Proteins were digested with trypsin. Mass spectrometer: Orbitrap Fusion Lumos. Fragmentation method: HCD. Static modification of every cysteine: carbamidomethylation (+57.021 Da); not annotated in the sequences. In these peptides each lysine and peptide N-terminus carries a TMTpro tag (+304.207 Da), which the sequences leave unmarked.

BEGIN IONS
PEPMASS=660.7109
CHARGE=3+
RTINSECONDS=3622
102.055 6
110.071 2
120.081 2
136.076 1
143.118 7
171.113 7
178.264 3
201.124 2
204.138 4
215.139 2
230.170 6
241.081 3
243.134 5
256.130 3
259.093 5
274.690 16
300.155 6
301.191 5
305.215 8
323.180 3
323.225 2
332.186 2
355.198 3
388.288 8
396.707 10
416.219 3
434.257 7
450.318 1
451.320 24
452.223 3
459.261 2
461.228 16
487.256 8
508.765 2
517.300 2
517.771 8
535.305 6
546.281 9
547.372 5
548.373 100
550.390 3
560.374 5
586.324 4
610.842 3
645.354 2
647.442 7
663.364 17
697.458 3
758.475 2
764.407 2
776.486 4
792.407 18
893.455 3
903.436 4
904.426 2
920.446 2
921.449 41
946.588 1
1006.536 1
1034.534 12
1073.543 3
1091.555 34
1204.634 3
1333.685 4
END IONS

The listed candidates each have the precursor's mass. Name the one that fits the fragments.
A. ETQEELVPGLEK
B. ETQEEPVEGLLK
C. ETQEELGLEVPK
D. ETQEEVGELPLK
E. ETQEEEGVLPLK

The answer is C.

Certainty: 99%
Fragment annotation: 451.32 y1+, 548.37 y2+, 274.69 y2++, 647.44 y3+, 776.49 y4+, 946.59 y6+, 434.26 b1+, 535.31 b2+, 663.36 b3+, 792.41 b4+, 921.45 b5+, 1034.53 b6+, 1091.56 b7+, 1204.63 b8+, 1333.69 b9+, 758.48 y4-H2O+, 517.30 b2-H2O+, 645.35 b3-H2O+, 903.44 b5-H2O+, 904.43 b5-NH3+, 1073.54 b7-H2O+, 764.41 a4+, 893.46 a5+, 1006.54 a6+, 143.12 internal LG-CO, 171.11 internal LG, 215.14 internal EL-CO, 241.08 internal EE-H2O, 243.13 internal EL, 259.09 internal EE, 300.16 internal ELG, 102.06 Imm-E, 305.22 intact tag